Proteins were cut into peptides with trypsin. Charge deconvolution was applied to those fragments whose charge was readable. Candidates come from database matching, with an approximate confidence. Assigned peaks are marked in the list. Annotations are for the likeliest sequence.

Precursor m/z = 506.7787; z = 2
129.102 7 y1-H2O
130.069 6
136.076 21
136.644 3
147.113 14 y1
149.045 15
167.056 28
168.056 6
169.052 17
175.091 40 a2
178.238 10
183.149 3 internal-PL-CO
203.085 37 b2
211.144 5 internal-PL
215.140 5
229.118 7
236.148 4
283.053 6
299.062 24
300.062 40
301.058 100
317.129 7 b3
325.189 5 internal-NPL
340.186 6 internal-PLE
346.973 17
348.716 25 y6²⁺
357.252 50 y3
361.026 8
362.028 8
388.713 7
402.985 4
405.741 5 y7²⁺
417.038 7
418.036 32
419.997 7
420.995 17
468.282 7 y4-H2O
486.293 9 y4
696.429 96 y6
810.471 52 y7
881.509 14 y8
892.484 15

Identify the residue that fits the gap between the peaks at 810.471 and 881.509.
Gap 71.038: alanine (A), residue mass 71.037.

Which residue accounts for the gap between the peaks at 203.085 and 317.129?
The gap amounts to 114.044; the matching residue is asparagine (N) at residue mass 114.043.

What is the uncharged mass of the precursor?
By the relation M = (m/z − 1.00728) × 2, M is 1011.543 Da.

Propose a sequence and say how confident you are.
MANPLEPIK (0.99)

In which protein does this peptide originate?
Erythroid differentiation-related factor 1 (LOC113495431, A0A7E5VNQ5, Trichoplusia ni), residues 566 to 574.

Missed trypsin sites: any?
None were missed.

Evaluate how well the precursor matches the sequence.
The error is +0.5 ppm relative to the theoretical m/z of 506.7784.

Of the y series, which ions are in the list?
y1, y3, y4, y6, y7 and y8.